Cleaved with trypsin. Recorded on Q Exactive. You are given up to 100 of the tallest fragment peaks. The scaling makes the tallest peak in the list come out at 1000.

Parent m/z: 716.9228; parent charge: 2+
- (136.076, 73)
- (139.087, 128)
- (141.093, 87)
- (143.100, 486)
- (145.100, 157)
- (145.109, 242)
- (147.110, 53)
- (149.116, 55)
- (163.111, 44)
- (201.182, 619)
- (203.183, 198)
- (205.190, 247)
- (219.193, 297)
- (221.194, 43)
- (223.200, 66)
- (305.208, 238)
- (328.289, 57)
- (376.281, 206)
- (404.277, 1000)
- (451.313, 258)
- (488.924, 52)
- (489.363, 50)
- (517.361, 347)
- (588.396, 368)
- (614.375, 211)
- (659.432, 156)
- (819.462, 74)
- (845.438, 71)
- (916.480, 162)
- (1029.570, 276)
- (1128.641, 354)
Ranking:
- (+304.21)-VLAAC(+57.02)YK(+304.21): secure, 99%
PTMs: an iTRAQ 8-plex tag on the N-terminus, carbamidomethylation on C5 and an iTRAQ 8-plex tag on K7; Chemical formula: C51[13C]14H109N15[15N]2O16S; Intensity explained: 52%; Bond coverage: 6 of 6; Species: Ctenopharyngodon idella; Observed mass: 1431.831 Da; Order not shown by the fragments: none
Fragment ions: 404.277 b1 | 588.396 b3 | 517.361 b2 | 1029.570 y6 | 451.313 y1 | 305.208 whole tag | 614.375 y2 | 376.281 a1 | 916.480 y5 | 659.432 b4 | 819.462 b5 | 136.076 Y immonium | 845.438 y4 | 489.363 a2